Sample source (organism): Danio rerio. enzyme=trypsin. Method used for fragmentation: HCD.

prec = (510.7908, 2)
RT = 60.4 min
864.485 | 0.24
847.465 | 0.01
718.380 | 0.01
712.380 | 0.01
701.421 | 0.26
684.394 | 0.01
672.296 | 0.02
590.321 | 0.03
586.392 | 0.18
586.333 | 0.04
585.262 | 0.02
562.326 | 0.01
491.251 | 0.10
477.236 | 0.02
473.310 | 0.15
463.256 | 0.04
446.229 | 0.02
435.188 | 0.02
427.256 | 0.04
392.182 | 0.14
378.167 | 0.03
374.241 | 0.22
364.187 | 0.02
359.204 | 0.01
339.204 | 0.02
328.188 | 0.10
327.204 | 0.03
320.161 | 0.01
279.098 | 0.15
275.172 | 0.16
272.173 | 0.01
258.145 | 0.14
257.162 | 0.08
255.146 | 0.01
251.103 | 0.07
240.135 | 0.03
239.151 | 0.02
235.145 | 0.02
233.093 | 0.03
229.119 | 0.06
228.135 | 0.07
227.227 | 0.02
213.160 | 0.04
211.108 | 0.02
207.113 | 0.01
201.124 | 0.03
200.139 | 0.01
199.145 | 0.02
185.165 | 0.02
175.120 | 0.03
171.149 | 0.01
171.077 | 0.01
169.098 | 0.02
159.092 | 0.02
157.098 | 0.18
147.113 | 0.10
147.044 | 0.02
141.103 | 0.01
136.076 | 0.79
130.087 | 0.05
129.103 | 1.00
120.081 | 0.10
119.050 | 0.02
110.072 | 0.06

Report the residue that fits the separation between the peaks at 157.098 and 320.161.
The gap comes to 163.063. The residue that fits is tyrosine (Y), residue mass 163.063.

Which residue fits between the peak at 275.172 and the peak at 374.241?
The match is valine (V): gap 99.069, residue mass 99.068.

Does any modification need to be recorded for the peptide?
No.

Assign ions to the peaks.
- a2, 129.103
- Imm-Y, 136.076
- y6, 701.421
- y7, 864.485
- y3, 374.241
- y5, 586.392
- b2, 157.098
- y2, 275.172
- y4, 473.310
- internal YD, 279.098
- internal YDI, 392.182
- y2-NH3, 258.145
- internal DIV, 328.188
- internal VYDI, 491.251
- y1, 147.113
- y2-H2O, 257.162
- internal YD-CO, 251.103
- internal VQ, 228.135
- internal DI, 229.119
- y1-NH3, 130.087
- internal DIVV, 427.256
- internal IV, 213.160
- internal DI-CO, 201.124
- internal VVQ, 327.204
- internal VYD, 378.167
- internal IV-CO, 185.165
- internal VV, 199.145
- b4, 435.188
- y7-NH3, 847.465
- y6-NH3, 684.394
- b3, 320.161
- internal VQ-CO, 200.139
- internal VV-CO, 171.149

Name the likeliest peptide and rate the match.
GVYDIVVQK
Certainty: 0.99